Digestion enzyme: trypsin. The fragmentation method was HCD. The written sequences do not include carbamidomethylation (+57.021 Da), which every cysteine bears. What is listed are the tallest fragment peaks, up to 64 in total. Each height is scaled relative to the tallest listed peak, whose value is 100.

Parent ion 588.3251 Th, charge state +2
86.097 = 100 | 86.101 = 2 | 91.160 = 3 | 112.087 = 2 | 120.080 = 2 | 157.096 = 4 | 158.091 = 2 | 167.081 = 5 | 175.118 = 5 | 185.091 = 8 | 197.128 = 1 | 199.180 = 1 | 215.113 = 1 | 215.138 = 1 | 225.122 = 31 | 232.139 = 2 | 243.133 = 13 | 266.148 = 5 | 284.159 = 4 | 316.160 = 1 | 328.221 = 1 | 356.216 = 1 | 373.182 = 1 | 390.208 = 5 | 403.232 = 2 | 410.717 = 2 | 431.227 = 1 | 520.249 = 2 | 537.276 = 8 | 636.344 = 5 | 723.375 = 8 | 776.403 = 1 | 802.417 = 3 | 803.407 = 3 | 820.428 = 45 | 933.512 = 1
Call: [Acetyl]-SIIPSVFGTGR
Chance of being right: 99%
Elemental formula: C53H86N14O16; Monoisotopic mass: 1174.6346 Da; Error: +0.9 ppm; Matched intensity: 97%; Bonds covered: 8 of 10; Precursor neutral mass: 1174.636 Da
Peaks accounted for: y1 = 175.12 | y2 = 232.14 | y4 = 390.21 | y5 = 537.28 | y6 = 636.34 | y7 = 723.38 | y8 = 820.43 | y8²⁺ = 410.72 | y9 = 933.51 | b2 = 243.13 | b3 = 356.22 | y1-NH3 = 158.09 | y2-NH3 = 215.11 | y3-NH3 = 316.16 | y4-NH3 = 373.18 | y5-NH3 = 520.25 | y8-H2O = 802.42 | y8-NH3 = 803.41 | b2-H2O = 225.12 | a2 = 215.14 | a3 = 328.22 | int. PS-CO = 157.10 | int. PS-H2O = 167.08 | int. PS = 185.09 | int. PSV-H2O = 266.15 | int. PSV = 284.16 | int. PSVF = 431.23 | imm. L/I = 86.10 | imm. R-NH3 = 112.09 | imm. F = 120.08